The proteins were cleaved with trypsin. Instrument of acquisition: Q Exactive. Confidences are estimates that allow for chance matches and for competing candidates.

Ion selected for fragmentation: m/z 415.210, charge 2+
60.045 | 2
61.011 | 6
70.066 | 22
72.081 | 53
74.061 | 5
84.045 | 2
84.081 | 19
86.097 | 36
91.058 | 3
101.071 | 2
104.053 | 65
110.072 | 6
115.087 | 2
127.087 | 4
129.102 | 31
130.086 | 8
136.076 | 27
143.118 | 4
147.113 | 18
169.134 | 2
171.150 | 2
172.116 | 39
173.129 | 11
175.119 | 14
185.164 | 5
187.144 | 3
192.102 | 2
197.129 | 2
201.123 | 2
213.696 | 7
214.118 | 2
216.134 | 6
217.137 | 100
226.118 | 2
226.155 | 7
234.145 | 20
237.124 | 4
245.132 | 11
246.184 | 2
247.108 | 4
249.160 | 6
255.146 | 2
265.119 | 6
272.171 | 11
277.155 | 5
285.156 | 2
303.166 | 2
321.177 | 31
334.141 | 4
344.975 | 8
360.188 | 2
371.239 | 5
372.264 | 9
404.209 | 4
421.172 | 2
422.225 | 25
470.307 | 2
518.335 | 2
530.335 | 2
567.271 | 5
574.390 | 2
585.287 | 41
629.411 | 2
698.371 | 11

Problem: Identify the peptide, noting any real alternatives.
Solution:
1. MLYTSSK: confident, 99%

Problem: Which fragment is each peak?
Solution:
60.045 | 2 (S immonium)
61.011 | 6 (unknown)
70.066 | 22 (unknown)
72.081 | 53 (unknown)
74.061 | 5 (T immonium)
84.045 | 2 (unknown)
84.081 | 19 (K-NH3 immonium)
86.097 | 36 (L/I immonium)
91.058 | 3 (unknown)
101.071 | 2 (unknown)
104.053 | 65 (M immonium)
110.072 | 6 (unknown)
115.087 | 2 (unknown)
127.087 | 4 (unknown)
129.102 | 31 (y1-H2O)
130.086 | 8 (y1-NH3)
136.076 | 27 (Y immonium)
143.118 | 4 (unknown)
147.113 | 18 (y1)
169.134 | 2 (unknown)
171.150 | 2 (unknown)
172.116 | 39 (unknown)
173.129 | 11 (unknown)
175.119 | 14 (unknown)
185.164 | 5 (unknown)
187.144 | 3 (unknown)
192.102 | 2 (unknown)
197.129 | 2 (unknown)
201.123 | 2 (unknown)
213.696 | 7 (unknown)
214.118 | 2 (unknown)
216.134 | 6 (y2-H2O)
217.137 | 100 (a2)
226.118 | 2 (unknown)
226.155 | 7 (unknown)
234.145 | 20 (y2)
237.124 | 4 (int(YT-CO))
245.132 | 11 (b2)
246.184 | 2 (unknown)
247.108 | 4 (int(YT-H2O))
249.160 | 6 (int(LY-CO))
255.146 | 2 (unknown)
265.119 | 6 (int(YT))
272.171 | 11 (unknown)
277.155 | 5 (int(LY))
285.156 | 2 (unknown)
303.166 | 2 (y3-H2O)
321.177 | 31 (y3)
334.141 | 4 (unknown)
344.975 | 8 (unknown)
360.188 | 2 (unknown)
371.239 | 5 (unknown)
372.264 | 9 (unknown)
404.209 | 4 (y4-H2O)
421.172 | 2 (unknown)
422.225 | 25 (y4)
470.307 | 2 (unknown)
518.335 | 2 (unknown)
530.335 | 2 (unknown)
567.271 | 5 (y5-H2O)
574.390 | 2 (unknown)
585.287 | 41 (y5)
629.411 | 2 (unknown)
698.371 | 11 (y6)

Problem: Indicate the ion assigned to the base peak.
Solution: The ion at m/z 217.137 is a2, corresponding to the first 2 residues (ML), charge 1+, minus CO.

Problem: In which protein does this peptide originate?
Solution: ADF-H domain-containing protein (DPMN_093835, A0A9D4R2Y1), residues 119 to 125 (shared; other genes: 1).

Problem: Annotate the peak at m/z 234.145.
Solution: The signal at m/z 234.145 corresponds to y2, namely the last 2 residues (SK), charge 1+.